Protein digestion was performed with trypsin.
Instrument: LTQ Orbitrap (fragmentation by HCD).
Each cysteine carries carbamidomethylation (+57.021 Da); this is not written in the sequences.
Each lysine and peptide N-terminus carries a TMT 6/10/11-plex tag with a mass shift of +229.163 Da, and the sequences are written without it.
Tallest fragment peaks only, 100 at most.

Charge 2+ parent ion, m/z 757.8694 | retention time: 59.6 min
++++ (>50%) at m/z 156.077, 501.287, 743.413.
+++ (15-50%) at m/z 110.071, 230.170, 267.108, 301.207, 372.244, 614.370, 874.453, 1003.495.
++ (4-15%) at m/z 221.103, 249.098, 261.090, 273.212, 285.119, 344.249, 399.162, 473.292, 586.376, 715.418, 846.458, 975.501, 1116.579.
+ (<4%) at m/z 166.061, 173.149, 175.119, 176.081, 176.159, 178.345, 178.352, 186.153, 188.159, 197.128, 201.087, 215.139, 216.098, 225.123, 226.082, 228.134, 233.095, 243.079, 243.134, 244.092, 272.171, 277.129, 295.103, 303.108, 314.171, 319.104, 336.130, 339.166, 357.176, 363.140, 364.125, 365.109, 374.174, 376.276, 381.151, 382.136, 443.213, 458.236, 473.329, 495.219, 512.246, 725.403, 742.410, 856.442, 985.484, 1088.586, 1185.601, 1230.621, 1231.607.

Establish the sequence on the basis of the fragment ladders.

The precursor's neutral mass is 1513.724 Da, given m/z 757.8694 and charge 2+.

From a start of water plus a proton (19.018), the y ions read from the C-terminal end:
y1 156.077: +137.059 = H
y2 285.119: +129.042 = E
y3 399.162: +114.043 = N
y4 512.246: +113.084 = L/I
From the final y ion to the whole peptide (MH+): 1002.49 = a gap, not read here

b ions read from the N-terminal end; the starting point is a proton (1.007):
b1 301.207: +300.200 = A with the terminal +229.16
b2 372.244: +71.037 = A
b3 501.287: +129.043 = E
b4 614.370: +113.083 = L/I
b5 743.413: +129.043 = E
b6 874.453: +131.040 = M
b7 1003.495: +129.042 = E
b8 1116.579: +113.084 = L/I
b9 1230.621: +114.042 = N
Gap from the last b ion to MH+ - H2O: 266.10 = possibly E + H (order not shown)

Matched peptide: AAELEMELNEH. Calculated mass: 1513.729 Da. Caveat: nothing in these steps tells L from I.

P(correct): 99%
Fragment ions: imm. H 110.07 | y1 156.08 | int AE 201.09 | int EL-CO 215.14 | int NE-CO 216.10 | int EL-H2O 225.12 | int NE-H2O 226.08 | int LN 228.13 | tag ion 230.17 | int EM-CO 233.10 | int EM-H2O 243.08 | int EL 243.13 | int NE 244.09 | int EM 261.09 | y2-H2O 267.11 | a1 273.21 | y2 285.12 | b1 301.21 | int AEL 314.17 | int ELN-H2O 339.17 | a2 344.25 | int ELN 357.18 | b2 372.24 | int LEM 374.17 | y3-H2O 381.15 | y3-NH3 382.14 | y3 399.16 | int AELE 443.21 | a3 473.29 | y4-NH3 495.22 | b3 501.29 | y4 512.25 | a4 586.38 | b4 614.37 | a5 715.42 | b5-H2O 725.40 | b5 743.41 | a6 846.46 | b6-H2O 856.44 | b6 874.45 | a7 975.50 | b7-H2O 985.48 | b7 1003.50 | a8 1088.59 | b8 1116.58 | b9 1230.62